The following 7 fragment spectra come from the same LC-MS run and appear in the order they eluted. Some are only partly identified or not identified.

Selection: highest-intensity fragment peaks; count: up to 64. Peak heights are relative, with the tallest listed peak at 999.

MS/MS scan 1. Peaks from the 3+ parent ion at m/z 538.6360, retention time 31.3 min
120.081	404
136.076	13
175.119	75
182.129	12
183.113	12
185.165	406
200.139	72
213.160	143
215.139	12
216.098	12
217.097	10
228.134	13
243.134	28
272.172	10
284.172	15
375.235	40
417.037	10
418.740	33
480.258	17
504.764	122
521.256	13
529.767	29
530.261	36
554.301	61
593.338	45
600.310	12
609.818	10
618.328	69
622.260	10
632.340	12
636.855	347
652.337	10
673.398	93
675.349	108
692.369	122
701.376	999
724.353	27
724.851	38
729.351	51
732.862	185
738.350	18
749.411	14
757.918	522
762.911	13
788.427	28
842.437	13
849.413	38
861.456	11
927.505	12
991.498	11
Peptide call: VLESQLRN[+0.9840]GQITVR
How sure: 0.99
PTMs: deamidation on N8; Stretches of unproven order: Q5-R7, G9-I11, T12-V13
Identified fragments:
  175.119 y1
  185.165 a2
  213.160 b2
  215.139 internal-IT
  216.098 internal-SQ
  243.134 internal-LE
  375.235 y3
  593.338 y10²⁺
  636.855 y11²⁺
  673.398 y6
  692.369 y12-H2O²⁺
  701.376 y12²⁺
  749.411 y13-NH3²⁺
  757.918 y13²⁺
  788.427 y7
  927.505 y8-NH3

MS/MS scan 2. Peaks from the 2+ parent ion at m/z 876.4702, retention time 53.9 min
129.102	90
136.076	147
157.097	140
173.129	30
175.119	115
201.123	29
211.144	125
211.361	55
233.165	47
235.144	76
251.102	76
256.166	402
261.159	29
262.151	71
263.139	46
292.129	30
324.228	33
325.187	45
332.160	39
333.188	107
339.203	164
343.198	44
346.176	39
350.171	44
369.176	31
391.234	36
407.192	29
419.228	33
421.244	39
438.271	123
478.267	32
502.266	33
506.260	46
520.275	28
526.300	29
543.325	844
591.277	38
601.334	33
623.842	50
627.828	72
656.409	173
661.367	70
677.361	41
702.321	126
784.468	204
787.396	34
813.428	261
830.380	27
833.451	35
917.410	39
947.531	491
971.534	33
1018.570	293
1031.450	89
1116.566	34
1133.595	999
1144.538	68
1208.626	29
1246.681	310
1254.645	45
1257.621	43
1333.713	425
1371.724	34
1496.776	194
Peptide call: GVVYSLN[+0.9840]AYQIPIASR
How sure: 0.99
PTMs: deamidation on N7; Stretches of unproven order: G1-V2, P12-I13
Identified fragments:
  129.102 a2
  136.076 Y immonium
  157.097 b2
  173.129 internal-SL-CO
  175.119 y1
  201.123 internal-SL
  211.144 internal-IP
  235.144 internal-VY-CO
  251.102 internal-YS
  256.166 b3
  262.151 y2
  263.139 internal-VY
  292.129 internal-YQ
  324.228 internal-IPI
  332.160 internal-VYS-H2O
  333.188 y3
  339.203 internal-QIP
  350.171 internal-VYS
  391.234 a4
  419.228 b4
  478.267 a5
  502.266 internal-YQIP
  506.260 b5
  526.300 y5-NH3
  543.325 y5
  601.334 b6-H2O
  623.842 y11²⁺
  656.409 y6
  784.468 y7
  787.396 b8-H2O
  947.531 y8
  1018.570 y9
  1116.566 y10-NH3
  1133.595 y10
  1246.681 y11
  1333.713 y12
  1496.776 y13

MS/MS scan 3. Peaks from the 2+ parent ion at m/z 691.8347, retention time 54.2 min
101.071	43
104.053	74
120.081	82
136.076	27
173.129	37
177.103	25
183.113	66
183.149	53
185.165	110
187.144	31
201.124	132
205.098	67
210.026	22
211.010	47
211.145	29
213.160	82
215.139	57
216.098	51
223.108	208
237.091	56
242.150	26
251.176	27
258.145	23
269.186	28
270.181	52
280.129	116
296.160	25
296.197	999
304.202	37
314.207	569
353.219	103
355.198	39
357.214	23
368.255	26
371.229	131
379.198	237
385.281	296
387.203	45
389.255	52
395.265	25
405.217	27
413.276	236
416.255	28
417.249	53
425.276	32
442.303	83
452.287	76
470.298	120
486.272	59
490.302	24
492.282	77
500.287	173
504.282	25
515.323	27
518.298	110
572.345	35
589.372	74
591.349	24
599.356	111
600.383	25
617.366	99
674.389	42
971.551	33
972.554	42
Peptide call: not identified

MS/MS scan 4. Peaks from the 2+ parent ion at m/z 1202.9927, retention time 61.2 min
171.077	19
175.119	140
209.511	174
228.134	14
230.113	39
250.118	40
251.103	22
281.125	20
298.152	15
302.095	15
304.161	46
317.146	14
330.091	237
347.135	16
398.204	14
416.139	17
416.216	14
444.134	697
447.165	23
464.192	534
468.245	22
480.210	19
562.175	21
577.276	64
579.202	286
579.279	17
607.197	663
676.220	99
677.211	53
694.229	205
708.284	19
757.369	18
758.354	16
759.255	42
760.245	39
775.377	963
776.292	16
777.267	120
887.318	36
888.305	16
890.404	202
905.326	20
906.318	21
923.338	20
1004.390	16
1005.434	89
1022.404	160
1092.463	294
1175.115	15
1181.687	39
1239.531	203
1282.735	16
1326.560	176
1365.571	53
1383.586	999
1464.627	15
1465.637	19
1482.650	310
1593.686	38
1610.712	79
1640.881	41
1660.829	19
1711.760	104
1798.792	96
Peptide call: C[+39.9949]WNYSTQVGSFSDDPTIC[+57.0215]ER
How sure: 0.75
Identified fragments:
  175.119 y1
  228.134 internal-QV
  230.113 internal-TQ
  251.103 internal-YS
  302.095 a2
  304.161 y2
  317.146 internal-STQ
  330.091 b2
  416.139 a3
  416.216 internal-STQV
  444.134 b3
  447.165 y3-NH3
  464.192 y3
  480.210 internal-YSTQ
  577.276 y4
  579.202 a4
  607.197 b4
  676.220 b5-H2O
  694.229 b5
  757.369 y6-H2O
  758.354 y6-NH3
  775.377 y6
  777.267 b6-H2O
  890.404 y7
  905.326 b7-H2O
  923.338 b7
  1004.390 b8-H2O
  1005.434 y8
  1022.404 b8
  1092.463 y9
  1239.531 y10
  1326.560 y11
  1365.571 y12-H2O
  1383.586 y12
  1465.637 y13-NH3
  1482.650 y13
  1593.686 y14-NH3
  1610.712 y14
  1711.760 y15
  1798.792 y16

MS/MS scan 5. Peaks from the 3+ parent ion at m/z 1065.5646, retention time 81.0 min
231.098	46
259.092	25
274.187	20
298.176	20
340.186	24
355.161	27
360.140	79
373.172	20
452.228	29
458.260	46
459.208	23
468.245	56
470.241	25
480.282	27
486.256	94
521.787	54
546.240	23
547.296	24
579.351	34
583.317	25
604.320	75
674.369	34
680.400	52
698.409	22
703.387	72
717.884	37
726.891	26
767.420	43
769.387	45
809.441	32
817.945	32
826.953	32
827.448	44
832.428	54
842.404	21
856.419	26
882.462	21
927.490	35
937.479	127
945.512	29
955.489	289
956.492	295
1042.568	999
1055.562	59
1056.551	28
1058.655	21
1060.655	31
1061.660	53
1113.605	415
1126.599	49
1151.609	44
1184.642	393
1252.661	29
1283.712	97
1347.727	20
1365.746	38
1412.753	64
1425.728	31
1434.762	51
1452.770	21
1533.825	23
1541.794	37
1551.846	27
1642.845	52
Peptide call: LSN[+0.9840]GLPWSVPVTLSVTEEVAAPLEVGSWVR with an M+1 precursor
How sure: 0.90
PTMs: deamidation on N3; Stretches of unproven order: L1-G4, P6-W7, P10-V11, S27-W28, V29-R30
Identified fragments:
  231.098 internal-TE
  259.092 internal-EE
  274.187 y2
  298.176 internal-PVT
  340.186 internal-PLE
  355.161 b4-H2O
  360.140 internal-TEE
  373.172 b4
  458.260 a5
  459.208 internal-VTEE
  468.245 b5-H2O
  470.241 internal-PWSV
  486.256 b5
  521.787 y9²⁺
  547.296 y4
  604.320 y5
  703.387 y6
  769.387 b7
  832.428 y7
  856.419 b8
  927.490 a9
  937.479 b9-H2O
  945.512 y8
  955.489 b9
  956.492 b9 M+1
  1042.568 y9
  1113.605 y10
  1151.609 b11
  1184.642 y11
  1252.661 b12
  1283.712 y12
  1347.727 b13-H2O
  1365.746 b13
  1412.753 y13
  1434.762 b14-H2O
  1452.770 b14
  1533.825 b15-H2O
  1541.794 y14
  1551.846 b15
  1642.845 y15

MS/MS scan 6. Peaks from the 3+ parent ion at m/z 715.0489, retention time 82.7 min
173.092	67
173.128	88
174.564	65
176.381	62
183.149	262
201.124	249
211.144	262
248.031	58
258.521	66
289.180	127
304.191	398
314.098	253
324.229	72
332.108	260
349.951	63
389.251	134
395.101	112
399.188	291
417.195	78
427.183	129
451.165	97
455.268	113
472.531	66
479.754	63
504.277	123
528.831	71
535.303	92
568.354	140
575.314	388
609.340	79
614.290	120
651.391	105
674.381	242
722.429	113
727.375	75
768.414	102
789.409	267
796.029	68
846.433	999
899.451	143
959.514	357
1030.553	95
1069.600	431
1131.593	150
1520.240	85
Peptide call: ESDIPIIMLTALGDVADRIT
How sure: 0.99
PTMs: none; Peptide ends: one end was not made by the enzyme; Stretches of unproven order: E1-D3, I4-I7, R18-T20
Identified fragments:
  173.092 internal-TA
  183.149 internal-IP-CO
  211.144 internal-IP
  314.098 b3-H2O
  324.229 internal-IPI
  332.108 b3
  389.251 y3
  427.183 b4-H2O
  455.268 internal-PIIM
  504.277 y4
  568.354 internal-PIIML
  575.314 y5
  674.381 y6
  768.414 b7
  789.409 y7
  846.433 y8
  899.451 b8
  959.514 y9
  1030.553 y10
  1131.593 y11

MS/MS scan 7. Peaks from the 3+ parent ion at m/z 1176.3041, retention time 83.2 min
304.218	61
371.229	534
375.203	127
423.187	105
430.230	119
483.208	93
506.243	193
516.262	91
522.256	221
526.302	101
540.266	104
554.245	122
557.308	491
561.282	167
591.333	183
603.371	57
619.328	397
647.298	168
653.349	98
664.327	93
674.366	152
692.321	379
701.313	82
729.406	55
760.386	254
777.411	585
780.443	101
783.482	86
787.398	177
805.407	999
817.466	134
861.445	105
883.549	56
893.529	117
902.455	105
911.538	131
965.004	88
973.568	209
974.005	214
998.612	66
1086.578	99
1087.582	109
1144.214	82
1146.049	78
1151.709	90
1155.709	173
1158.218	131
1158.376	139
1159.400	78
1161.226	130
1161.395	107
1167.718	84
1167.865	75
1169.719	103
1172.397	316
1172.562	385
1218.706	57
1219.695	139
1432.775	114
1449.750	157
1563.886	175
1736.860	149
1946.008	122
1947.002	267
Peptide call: QVETVLGAKPLVMTLPIGTEN[+0.9840]DFVGVVDILTEK
How sure: 0.60
Identified fragments:
  540.266 b5-NH3
  603.371 y5
  653.349 b6-NH3
  817.466 y7
  965.004 y18-H2O²⁺
  973.568 y9
  974.005 y18²⁺
  1218.706 b12-NH3
  1219.695 y11
  1449.750 y13
  1563.886 b15-NH3
  1736.860 y16
  1947.002 y18

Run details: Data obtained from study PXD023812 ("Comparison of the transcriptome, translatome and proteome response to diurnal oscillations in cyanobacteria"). Sampled organism(s): Synechocystis sp. PCC 6803 substr. GT-I. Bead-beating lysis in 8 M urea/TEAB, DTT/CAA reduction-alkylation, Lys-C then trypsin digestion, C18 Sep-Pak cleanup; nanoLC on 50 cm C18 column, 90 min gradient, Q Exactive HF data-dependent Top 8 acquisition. Experimental condition: strain: PCC 6803 substrain GT-I; material: cells; medium: BG-11; setting: turbidostat photobioreactor, artificial day-night light regime, 7% CO2. Proteins were proteolysed with trypsin. Instrument = Q Exactive HF; fragmentation = HCD.